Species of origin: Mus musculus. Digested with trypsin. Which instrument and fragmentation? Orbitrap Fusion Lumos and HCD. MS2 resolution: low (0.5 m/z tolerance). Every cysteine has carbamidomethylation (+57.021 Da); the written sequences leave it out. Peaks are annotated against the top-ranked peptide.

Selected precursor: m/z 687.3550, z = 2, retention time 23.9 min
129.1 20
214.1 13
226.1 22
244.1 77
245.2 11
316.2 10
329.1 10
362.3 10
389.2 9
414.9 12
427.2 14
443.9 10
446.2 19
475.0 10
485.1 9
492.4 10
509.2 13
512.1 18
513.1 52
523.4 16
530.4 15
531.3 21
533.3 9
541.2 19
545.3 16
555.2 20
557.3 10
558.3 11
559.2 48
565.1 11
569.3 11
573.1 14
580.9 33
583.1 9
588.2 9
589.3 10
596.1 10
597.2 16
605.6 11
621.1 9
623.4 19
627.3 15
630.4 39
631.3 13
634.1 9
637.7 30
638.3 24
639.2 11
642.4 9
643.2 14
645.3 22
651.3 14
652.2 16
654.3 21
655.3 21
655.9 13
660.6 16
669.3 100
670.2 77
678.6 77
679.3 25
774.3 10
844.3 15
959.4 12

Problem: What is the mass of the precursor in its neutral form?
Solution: It comes to 1372.695 Da, via (m/z − 1.00728) × 2.

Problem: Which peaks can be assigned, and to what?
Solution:
ion	m/z
y2+	244.1
y5+	530.4
y6+	645.3
y7+	774.3
y9+	959.4
y11++	580.9
b2+	214.1
b8+	844.3
y1-H2O+	129.1
y2-H2O+	226.1
p-H2O++	678.6

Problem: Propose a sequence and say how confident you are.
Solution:
1. VNNSGKEDASKPK (0.99)

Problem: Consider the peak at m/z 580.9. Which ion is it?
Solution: At m/z 580.9: y11++, corresponding to the last 11 residues (NSGKEDASKPK), charge 2+.